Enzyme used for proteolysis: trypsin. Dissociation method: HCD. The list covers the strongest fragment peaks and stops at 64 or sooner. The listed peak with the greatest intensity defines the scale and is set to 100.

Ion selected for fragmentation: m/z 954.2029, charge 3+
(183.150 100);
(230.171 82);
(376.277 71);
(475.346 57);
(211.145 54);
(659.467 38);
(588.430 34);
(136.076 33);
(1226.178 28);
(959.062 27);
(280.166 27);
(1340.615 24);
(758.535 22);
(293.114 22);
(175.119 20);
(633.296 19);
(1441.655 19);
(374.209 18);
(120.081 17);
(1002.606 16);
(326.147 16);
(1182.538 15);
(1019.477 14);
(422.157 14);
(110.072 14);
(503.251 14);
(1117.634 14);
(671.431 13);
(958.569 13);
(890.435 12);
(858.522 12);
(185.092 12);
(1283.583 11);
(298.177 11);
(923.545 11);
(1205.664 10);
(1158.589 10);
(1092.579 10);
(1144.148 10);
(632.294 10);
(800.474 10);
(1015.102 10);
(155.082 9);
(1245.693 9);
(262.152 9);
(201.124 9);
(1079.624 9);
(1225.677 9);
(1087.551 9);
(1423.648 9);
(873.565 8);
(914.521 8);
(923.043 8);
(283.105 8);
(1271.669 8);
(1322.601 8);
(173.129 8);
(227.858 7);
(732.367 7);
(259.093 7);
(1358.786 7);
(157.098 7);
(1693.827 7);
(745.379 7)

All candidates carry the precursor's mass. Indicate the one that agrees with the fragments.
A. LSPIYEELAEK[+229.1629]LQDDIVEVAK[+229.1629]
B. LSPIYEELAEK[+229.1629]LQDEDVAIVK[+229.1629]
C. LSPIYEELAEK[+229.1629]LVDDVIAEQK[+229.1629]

Answer: B

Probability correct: 99%
Peak assignments: immonium Y at 136.076, a2 at 173.129, b2 at 201.124, cleaved tag at 230.171, b3-H2O at 280.166, b3 at 298.177, PIY internal at 374.209, y1 at 376.277, YEE internal at 422.157, y2 at 475.346, PIYE internal at 503.251, y3 at 588.430, PIYEE internal at 632.294, y4 at 659.467, LAEK[+229.1629] internal at 671.431, PIYEEL internal at 745.379, y5 at 758.535, y11++ at 858.522, y6 at 873.565, y12++ at 923.043, y12++ isotope at 923.545, y13++ at 958.569, y7 at 1002.606, y14++ at 1015.102, y15++ at 1079.624, b17-H2O++ at 1092.579, y8 at 1117.634, y16++ at 1144.148, y17++ at 1225.677, y9 at 1245.693, y10 at 1358.786